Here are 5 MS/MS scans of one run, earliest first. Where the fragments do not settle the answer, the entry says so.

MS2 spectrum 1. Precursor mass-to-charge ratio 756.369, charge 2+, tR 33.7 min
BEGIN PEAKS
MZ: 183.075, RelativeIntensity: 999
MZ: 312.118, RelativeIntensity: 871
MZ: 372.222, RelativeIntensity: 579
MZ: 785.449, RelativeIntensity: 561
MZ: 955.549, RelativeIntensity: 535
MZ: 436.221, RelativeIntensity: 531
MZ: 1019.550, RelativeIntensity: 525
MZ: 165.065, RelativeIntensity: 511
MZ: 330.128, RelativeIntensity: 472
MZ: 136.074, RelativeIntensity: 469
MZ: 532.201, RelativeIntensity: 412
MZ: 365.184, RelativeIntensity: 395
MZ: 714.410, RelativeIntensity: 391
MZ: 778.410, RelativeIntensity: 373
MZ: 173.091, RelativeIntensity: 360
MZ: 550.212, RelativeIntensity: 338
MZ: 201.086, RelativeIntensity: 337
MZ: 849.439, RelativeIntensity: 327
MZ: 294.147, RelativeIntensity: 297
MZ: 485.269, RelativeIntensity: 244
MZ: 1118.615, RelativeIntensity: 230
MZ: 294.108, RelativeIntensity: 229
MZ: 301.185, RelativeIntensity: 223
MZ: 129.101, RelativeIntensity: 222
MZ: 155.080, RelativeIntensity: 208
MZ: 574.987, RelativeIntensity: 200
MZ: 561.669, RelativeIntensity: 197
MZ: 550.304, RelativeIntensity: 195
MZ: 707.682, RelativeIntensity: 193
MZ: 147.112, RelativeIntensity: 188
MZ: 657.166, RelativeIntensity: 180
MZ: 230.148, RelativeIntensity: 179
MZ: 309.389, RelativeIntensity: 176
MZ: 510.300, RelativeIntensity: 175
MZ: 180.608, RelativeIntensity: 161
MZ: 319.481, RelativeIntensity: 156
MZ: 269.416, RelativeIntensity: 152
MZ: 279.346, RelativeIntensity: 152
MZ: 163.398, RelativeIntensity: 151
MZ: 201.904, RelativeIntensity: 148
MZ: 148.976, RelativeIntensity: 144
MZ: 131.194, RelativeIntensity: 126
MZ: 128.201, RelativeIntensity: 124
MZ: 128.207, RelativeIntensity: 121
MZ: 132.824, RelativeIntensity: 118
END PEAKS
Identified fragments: y1 +K = 147.112; y2 +M[Oxidation] = 294.147; y3 +A = 365.184; y4 +A = 436.221; y7 +TQI = 778.410; y8 +A = 849.439; y10 +GL = 1019.550; b2 +[Acetyl]-AS = 201.086; b3 +E = 330.128; b5 +YG = 550.212; y1-18 = 129.101; y2-64 = 230.148; y3-64 = 301.185; y4-64 = 372.222; y7-64 = 714.410; y8-64 = 785.449; y10-64 = 955.549; y11-64 = 1118.615; b2-18 = 183.075; b3-18 = 312.118; b5-18 = 532.201; a2 = 173.091; Y immonium = 136.074
Sequences that fit:
  [Acetyl]-ASEYGLATQIAAM[Oxidation]K | 0.85

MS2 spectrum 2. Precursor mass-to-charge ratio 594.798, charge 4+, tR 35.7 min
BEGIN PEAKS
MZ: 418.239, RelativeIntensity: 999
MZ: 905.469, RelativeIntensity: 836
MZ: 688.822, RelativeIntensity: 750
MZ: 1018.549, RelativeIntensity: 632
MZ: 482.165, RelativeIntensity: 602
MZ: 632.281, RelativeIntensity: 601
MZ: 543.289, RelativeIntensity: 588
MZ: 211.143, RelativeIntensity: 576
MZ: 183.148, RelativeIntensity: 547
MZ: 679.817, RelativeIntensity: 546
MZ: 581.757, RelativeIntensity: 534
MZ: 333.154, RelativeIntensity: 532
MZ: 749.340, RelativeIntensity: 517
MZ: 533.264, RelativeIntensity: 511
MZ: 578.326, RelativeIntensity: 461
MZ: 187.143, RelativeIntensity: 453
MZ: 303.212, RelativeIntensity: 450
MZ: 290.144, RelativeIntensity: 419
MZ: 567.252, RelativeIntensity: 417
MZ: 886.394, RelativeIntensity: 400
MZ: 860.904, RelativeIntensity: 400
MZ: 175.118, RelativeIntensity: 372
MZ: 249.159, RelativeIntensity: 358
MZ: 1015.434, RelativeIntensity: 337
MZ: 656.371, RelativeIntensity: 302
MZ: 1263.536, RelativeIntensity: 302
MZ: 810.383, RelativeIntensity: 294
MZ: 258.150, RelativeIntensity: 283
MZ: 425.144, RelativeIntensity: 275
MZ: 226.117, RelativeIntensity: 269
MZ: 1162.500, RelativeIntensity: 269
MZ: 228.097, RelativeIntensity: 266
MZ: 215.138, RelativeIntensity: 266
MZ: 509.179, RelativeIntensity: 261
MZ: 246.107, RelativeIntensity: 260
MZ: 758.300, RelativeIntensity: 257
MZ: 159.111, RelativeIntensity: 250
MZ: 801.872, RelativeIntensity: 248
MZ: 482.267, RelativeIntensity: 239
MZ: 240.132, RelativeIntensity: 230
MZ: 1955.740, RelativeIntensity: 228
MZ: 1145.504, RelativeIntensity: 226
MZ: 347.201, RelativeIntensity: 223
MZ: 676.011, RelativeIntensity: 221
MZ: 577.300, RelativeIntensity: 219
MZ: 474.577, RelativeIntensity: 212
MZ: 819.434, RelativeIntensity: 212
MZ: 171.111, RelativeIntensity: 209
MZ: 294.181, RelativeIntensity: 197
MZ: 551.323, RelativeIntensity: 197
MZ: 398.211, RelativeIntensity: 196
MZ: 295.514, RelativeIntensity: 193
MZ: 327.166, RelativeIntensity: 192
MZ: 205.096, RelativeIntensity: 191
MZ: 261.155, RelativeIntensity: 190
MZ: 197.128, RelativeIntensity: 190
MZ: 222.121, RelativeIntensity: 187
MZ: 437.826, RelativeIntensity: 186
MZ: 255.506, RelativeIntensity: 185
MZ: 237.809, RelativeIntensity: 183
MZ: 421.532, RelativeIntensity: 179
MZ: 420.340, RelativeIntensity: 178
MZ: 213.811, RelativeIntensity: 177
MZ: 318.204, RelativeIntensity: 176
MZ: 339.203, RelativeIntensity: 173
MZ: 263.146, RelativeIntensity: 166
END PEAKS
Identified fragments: y2 +RK = 303.212; y3 +D = 418.239; y4 +N[Deamidated] = 533.264; y6 +SE = 749.340; y7 +H = 886.394; y8 +E = 1015.434; y9 +F = 1162.500; y9^2+ = 581.757; y10^2+ +T = 632.281; y11^2+ +L = 688.822; y14^2+ +GSV = 810.383; y15^2+ +T = 860.904; b2 +FG = 205.096; b3 +Q = 333.154; b5 +PL = 543.289; b6 +I = 656.371; y11-18^2+ = 679.817; y14-17^2+ = 801.872; internal PL-28 = 183.148; internal IT-28 = 187.143; internal IT-18 = 197.128; internal PL = 211.143; internal IT = 215.138; internal QP = 226.117; internal TGS-18 = 228.097; internal TGS = 246.107; internal QPL = 339.203
Sequences that fit:
  FGQPLITGSVLTFEHSEN[Deamidated]DRK | 0.99

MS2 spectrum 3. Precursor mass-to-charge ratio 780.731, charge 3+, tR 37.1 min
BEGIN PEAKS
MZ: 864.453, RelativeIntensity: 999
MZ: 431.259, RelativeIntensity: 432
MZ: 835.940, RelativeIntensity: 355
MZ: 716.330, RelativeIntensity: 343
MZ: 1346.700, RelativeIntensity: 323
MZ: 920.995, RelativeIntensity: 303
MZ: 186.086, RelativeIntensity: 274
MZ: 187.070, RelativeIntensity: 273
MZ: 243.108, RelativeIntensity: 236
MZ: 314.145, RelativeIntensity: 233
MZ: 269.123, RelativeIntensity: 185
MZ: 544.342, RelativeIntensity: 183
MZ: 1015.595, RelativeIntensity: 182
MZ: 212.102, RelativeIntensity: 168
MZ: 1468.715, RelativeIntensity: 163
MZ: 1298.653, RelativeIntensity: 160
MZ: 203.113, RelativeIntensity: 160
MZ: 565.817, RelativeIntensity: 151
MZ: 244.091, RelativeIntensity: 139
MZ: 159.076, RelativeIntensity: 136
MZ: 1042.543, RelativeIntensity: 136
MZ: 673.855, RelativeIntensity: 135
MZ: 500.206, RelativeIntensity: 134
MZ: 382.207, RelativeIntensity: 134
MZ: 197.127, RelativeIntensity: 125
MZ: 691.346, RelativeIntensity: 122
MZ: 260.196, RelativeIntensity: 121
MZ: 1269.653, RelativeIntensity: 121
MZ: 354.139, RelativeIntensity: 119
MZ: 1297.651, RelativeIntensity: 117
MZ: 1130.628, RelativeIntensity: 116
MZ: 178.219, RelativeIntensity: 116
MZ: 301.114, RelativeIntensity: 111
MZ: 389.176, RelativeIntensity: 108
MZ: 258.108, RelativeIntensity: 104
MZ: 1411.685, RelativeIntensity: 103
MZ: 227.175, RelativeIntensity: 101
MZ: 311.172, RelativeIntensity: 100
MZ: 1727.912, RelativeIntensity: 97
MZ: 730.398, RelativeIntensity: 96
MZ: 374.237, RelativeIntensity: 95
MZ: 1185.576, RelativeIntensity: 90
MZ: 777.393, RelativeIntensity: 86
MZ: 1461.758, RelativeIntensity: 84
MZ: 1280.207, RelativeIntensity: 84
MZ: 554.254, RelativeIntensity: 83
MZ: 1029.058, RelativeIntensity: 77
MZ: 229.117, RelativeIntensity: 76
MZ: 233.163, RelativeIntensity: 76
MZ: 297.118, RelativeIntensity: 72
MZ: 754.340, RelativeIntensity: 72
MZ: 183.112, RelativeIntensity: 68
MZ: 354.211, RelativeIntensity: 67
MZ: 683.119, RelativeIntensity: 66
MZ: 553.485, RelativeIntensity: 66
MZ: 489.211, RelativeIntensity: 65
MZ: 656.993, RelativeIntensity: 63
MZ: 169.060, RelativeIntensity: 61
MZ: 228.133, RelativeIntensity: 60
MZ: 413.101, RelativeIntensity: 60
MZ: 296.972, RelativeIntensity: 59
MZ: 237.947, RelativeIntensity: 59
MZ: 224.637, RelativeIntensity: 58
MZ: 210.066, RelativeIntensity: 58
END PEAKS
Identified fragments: y2 +IK = 260.196; y4 +GG = 374.237; y5 +G = 431.259; y6 +L = 544.342; y9 +RW[Oxidation]I = 1015.595; y10 +D = 1130.628; y10^2+ = 565.817; y12 +TD = 1346.700; y12^2+ = 673.855; y13^2+ +L = 730.398; y15^2+ +PN = 835.940; y16 +G = 1727.912; y16^2+ = 864.453; y17^2+ +I = 920.995; b2 +AD = 187.070; b3 +A = 258.108; b6 +GGQ = 500.206; b2-18 = 169.060; b4-18 = 297.118; b5-18 = 354.139; a2 = 159.076; internal GQ = 186.086; internal PN = 212.102; internal IL = 227.175; internal NL = 228.133; internal GGQ = 243.108; internal DAG = 244.091; internal GPN = 269.123; internal DAGG = 301.114; internal AGGQ = 314.145; internal IGPN = 382.207
Sequences that fit:
  ADAGGQIGPNLTDDRW[Oxidation]ILGGGIK | 0.70

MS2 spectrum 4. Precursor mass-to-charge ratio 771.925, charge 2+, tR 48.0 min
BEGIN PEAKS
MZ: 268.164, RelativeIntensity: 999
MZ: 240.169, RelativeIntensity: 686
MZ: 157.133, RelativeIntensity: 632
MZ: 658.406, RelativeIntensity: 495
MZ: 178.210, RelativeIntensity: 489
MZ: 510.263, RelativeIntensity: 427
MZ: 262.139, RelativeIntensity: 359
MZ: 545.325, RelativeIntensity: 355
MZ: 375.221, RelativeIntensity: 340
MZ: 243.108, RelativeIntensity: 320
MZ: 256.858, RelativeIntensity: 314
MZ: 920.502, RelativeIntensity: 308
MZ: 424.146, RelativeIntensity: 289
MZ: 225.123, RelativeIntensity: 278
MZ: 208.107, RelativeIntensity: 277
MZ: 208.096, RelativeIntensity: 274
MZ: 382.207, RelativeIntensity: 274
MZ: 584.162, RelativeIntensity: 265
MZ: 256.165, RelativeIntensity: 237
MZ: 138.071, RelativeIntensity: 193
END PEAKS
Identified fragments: y2 +DK = 262.139; y3 +I = 375.221; y5 +GI = 545.325; y6 +L = 658.406; y8 +FD = 920.502; b2 +[Delta:H(2)C(2)]-IQ = 268.164; b3 +N = 382.207; b4 +Q = 510.263; a2 = 240.169; internal QN = 243.108
Sequences that fit:
  [Delta:H(2)C(2)]-IQNQLFDLGIIDK | 0.90

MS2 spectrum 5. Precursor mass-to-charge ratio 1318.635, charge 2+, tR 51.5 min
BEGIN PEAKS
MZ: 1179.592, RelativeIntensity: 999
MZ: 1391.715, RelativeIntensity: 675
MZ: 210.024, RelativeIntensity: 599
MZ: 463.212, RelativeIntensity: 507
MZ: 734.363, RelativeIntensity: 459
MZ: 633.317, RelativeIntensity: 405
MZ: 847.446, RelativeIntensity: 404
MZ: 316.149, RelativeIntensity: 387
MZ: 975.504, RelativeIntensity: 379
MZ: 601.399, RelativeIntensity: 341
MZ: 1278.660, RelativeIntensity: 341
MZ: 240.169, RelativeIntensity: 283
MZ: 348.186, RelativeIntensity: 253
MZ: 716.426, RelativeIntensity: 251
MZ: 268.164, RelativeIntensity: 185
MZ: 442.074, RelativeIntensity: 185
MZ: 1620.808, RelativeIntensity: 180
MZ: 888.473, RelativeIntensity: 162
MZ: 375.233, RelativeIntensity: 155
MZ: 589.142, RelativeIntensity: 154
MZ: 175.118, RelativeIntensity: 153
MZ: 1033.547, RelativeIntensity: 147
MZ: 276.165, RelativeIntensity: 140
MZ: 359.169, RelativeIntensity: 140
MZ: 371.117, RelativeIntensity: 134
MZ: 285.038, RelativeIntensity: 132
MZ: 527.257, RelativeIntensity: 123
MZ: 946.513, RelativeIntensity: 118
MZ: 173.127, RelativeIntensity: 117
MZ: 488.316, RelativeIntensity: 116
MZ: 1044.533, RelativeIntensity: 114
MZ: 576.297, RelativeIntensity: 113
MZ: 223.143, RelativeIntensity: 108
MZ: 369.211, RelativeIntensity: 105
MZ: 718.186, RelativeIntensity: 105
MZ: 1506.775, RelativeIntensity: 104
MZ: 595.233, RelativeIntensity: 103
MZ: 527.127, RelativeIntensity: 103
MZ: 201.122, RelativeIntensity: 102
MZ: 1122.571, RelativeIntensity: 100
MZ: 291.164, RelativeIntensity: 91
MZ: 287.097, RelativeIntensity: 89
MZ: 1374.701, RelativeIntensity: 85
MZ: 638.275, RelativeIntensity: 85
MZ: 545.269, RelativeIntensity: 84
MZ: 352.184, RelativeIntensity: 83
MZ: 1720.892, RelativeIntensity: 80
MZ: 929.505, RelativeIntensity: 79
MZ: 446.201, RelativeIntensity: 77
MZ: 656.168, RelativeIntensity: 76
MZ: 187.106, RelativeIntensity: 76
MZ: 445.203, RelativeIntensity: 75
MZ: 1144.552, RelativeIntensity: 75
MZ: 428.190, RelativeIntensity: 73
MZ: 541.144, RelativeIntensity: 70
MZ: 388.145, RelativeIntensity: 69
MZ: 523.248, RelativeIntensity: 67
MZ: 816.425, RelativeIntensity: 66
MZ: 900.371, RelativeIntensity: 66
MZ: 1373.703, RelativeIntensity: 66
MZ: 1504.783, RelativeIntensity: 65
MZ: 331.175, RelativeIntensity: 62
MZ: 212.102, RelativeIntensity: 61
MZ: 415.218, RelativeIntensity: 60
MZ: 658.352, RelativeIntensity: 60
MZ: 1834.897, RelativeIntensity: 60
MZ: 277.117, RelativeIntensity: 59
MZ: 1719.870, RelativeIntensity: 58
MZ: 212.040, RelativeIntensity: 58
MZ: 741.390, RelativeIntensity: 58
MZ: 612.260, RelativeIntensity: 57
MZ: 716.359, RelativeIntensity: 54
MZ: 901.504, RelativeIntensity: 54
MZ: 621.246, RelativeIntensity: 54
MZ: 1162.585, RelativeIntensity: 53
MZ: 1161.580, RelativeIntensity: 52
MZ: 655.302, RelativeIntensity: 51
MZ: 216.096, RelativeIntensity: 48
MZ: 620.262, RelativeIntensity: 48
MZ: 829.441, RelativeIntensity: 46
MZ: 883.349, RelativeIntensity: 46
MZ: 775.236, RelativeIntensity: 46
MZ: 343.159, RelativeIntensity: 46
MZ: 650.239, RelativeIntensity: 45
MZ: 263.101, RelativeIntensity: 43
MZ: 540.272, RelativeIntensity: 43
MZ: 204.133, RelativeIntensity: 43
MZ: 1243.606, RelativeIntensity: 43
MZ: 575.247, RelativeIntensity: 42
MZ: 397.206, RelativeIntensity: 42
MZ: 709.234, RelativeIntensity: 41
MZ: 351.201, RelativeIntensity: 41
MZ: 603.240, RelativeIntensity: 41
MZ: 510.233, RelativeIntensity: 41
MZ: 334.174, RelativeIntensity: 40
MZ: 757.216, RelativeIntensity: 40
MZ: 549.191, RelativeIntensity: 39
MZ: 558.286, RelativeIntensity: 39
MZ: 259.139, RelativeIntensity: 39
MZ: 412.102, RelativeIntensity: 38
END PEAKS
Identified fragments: y1 +R = 175.118; y2 +T = 276.165; y3 +V = 375.233; y4 +I = 488.316; y5 +I = 601.399; y6 +D = 716.426; y8 +GD = 888.473; y9 +S = 975.504; y10 +F = 1122.571; y11 +G = 1179.592; y12 +V = 1278.660; y14 +DL = 1506.775; y15 +N = 1620.808; y16 +V = 1719.870; y17 +D = 1834.897; b2 +[Delta:H(2)C(2)]-QL = 268.164; b3 +T = 369.211; b5 +NG = 540.272; b6 +D = 655.302; y2-17 = 259.139; y11-18 = 1161.580; b3-18 = 351.201; b3-17 = 352.184; b5-17 = 523.248; b6-17 = 638.275; b8-17 = 900.371; a2 = 240.169; internal NGD = 287.097; internal NDL = 343.159; internal TNGD = 388.145; y11-18 iso1 = 1162.585
Sequences that fit:
  [Delta:H(2)C(2)]-QLTNGDFDVNDLVGFSGDDIIVTR | 0.90

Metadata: Organism: Flavobacterium johnsoniae UW101. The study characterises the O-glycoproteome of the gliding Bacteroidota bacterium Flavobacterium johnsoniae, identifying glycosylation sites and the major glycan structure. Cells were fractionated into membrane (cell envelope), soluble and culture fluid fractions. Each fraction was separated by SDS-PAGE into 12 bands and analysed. Conditions of this sample: strain: UW101; material: soluble fraction; extract: SDS-PAGE gel bands, trypsin digest. Proteins were digested with trypsin. The mass spectrometer used for acquisition was Orbitrap Fusion Lumos.